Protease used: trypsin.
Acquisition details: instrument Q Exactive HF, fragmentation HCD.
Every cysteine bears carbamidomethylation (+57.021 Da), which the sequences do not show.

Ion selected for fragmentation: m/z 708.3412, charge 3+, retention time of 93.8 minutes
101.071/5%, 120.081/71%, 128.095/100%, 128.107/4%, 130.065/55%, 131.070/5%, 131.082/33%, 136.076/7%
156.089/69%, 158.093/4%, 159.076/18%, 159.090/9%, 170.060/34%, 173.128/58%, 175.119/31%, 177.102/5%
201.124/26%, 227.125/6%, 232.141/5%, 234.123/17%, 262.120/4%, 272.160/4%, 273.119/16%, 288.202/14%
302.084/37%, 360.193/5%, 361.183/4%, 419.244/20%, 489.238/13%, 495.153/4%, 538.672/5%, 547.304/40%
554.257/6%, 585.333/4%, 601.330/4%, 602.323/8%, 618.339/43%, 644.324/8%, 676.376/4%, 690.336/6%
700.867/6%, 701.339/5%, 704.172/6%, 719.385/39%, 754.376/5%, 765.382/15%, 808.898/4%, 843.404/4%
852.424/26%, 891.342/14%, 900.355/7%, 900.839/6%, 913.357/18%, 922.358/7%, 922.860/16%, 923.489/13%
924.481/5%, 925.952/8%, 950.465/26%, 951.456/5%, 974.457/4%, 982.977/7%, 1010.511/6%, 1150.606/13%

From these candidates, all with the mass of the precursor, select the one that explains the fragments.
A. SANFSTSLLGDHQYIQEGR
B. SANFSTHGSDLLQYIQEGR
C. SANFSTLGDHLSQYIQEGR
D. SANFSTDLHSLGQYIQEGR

D (SANFSTDLHSLGQYIQEGR). Match counts for b and y ions: 12 for A, 12 for B, 12 for C and 15 for D.

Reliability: 99%
Fragment assignments:
175.119 y1
232.141 y2
361.183 y3
489.238 y4
602.323 y5
765.382 y6
950.465 y8
644.324 y11^2
700.867 y12^2
808.898 y14^2
852.424 y15^2
925.952 y16^2
982.977 y17^2
159.076 b2
273.119 b3
158.093 y1-NH3
843.404 y15-H2O^2
974.457 y17-NH3^2
131.082 a2
101.071 imm. Q
120.081 imm. F
136.076 imm. Y